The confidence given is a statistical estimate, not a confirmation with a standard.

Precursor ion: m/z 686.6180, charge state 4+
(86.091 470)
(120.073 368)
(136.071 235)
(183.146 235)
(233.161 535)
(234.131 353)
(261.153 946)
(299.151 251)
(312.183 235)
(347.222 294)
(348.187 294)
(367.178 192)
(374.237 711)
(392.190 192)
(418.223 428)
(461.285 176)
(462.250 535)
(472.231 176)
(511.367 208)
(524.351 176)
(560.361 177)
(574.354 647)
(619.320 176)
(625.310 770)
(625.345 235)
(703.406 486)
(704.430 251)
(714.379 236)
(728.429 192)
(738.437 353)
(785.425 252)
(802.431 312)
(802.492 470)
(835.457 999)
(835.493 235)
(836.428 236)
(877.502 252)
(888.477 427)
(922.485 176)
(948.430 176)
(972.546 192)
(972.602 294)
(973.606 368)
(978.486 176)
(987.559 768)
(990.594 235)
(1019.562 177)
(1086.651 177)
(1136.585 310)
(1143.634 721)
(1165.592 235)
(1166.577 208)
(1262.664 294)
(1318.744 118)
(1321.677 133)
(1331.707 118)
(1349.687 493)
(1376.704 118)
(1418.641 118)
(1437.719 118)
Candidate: IFLVSPITIVHEIDEDSPLYDLSK [0.90]
Modified residues: none; Share of listed intensity explained: 30%; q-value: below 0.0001; Organism: Homo sapiens; Neutral mass: 2742.443 Da; Stretches of unproven order: I1-F2, V4-D14, E15-D16, P18-L19, L22-K24
Fragment matches:
y3: 347.222
y4: 462.250
y5: 625.310
y7: 835.457
y7++: 418.223
y8: 922.485
y10: 1166.577
b2: 261.153
b3: 374.237
y17-H2O++: 978.486
a2: 233.161

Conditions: Sampled organism(s): Homo sapiens. Experimental condition: strain: TIG-120; material: dermal fibroblast cells. The protein sample was treated with trypsin for digestion. Spectrometer: TripleTOF 5600.